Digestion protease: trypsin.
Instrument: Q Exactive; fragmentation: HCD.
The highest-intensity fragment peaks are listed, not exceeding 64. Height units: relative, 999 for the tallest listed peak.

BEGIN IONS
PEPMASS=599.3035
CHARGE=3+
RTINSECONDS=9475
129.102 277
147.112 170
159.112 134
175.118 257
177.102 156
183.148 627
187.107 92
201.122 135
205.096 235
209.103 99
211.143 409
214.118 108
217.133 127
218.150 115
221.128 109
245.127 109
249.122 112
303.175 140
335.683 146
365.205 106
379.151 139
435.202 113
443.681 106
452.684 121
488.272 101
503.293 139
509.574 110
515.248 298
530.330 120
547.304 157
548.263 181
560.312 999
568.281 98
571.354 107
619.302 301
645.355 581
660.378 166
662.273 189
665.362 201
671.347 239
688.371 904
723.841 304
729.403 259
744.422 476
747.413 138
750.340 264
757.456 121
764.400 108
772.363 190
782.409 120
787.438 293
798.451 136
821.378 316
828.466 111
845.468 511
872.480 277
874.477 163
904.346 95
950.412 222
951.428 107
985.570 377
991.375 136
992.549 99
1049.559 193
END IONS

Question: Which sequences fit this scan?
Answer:
  AHPGLAISVEAMATQGDK (confidence 99%)

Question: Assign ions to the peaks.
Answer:
129.102 → y1-H2O
147.112 → y1
209.103 → b2
365.205 → b8-H2O 2+
488.272 → b10 2+
547.304 → b6
548.263 → y5
619.302 → y6
660.378 → b7
729.403 → b8-H2O
747.413 → b8
750.340 → y7
821.378 → y8
828.466 → b9-H2O
950.412 → y9

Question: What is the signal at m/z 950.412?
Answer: m/z 950.412 is identified as y9, representing the last 9 residues (EAMATQGDK), charge 1+.

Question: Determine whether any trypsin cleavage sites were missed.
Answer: The peptide contains none.

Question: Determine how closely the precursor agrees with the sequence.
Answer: Expected m/z 599.3051; deviation -2.6 ppm.